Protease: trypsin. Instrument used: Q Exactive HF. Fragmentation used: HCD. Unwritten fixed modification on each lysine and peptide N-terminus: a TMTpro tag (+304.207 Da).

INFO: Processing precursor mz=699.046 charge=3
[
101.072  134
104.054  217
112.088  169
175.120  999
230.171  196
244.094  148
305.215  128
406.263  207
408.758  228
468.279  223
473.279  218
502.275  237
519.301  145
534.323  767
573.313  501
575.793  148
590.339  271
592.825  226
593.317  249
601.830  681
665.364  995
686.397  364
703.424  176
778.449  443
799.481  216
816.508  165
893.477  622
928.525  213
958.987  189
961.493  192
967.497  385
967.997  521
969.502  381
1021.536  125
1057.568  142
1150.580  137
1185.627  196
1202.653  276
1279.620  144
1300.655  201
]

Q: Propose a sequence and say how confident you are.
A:
* TQMLDQEELLASTRR - 99%

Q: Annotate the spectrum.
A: Imm-Q (101.07); Imm-M (104.05); Imm-R-NH3 (112.09); y1 (175.12); int DQ (244.09); tag ion (305.22); b1 (406.26); y7(2+) (408.76); y8(2+) (473.28); y4-NH3 (502.28); y4 (519.30); b2 (534.32); y5-NH3 (573.31); y5 (590.34); y10-H2O(2+) (592.83); y10-NH3(2+) (593.32); y10(2+) (601.83); b3 (665.36); y6-NH3 (686.40); y6 (703.42); b4 (778.45); y7-NH3 (799.48); y7 (816.51); b5 (893.48); y8-NH3 (928.53); b6 (1021.54); y9-NH3 (1057.57); b7 (1150.58); y10-NH3 (1185.63); y10 (1202.65); b8 (1279.62); y11-NH3 (1300.66)

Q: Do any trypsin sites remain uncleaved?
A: 1, on the C-terminal side of R14.

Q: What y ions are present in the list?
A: y1, y4, y5, y6, y7, y8 and y10.